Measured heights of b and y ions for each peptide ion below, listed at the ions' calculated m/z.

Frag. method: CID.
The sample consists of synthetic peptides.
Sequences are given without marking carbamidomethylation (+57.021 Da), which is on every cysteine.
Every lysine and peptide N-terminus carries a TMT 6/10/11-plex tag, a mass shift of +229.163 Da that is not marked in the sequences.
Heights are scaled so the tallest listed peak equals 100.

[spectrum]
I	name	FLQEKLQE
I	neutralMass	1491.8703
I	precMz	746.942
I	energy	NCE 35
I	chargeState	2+
377.239 = 78% b1; 490.323 = 72% b2
502.285 = 19% y6++; 552.845 = 97% b5++
558.827 = 9% y7++; 609.387 = 3% b6++
618.381 = 78% b3; 673.416 = 9% b7++
875.504 = 50% y5; 1003.562 = 88% y6
1104.682 = 9% b5; 1116.646 = 100% y7

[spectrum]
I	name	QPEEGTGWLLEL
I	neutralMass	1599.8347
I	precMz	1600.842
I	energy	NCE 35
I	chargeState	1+
584.324 = 9% b3; 713.367 = 22% b4
770.388 = 7% b5; 871.436 = 13% b6
888.483 = 1% y8; 928.457 = 17% b7
1114.537 = 51% b8; 1227.621 = 71% b9
1243.620 = 50% y11; 1340.705 = 74% b10
1469.747 = 100% b11

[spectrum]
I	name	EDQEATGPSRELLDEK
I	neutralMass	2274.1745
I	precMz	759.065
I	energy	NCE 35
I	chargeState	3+
359.213 = 8% b1; 376.276 = 15% y1
474.240 = 46% b2; 488.282 = 2% y6++
505.318 = 78% y2; 566.332 = 2% y7++
602.298 = 7% b3; 620.345 = 16% y3
650.820 = 9% b10++; 658.375 = 5% y9++
686.885 = 10% y10++; 715.341 = 12% b11++
731.341 = 23% b4; 733.429 = 12% y4
737.409 = 13% y11++; 771.883 = 7% b12++
772.928 = 42% y12++; 802.378 = 11% b5
828.426 = 9% b13++; 837.449 = 9% y13++
846.513 = 10% y5; 885.939 = 100% b14++
901.478 = 59% y14++; 903.426 = 9% b6
950.460 = 13% b15++; 958.992 = 25% y15++
960.447 = 15% b7; 975.556 = 9% y6
1144.532 = 2% b9; 1770.871 = 1% b14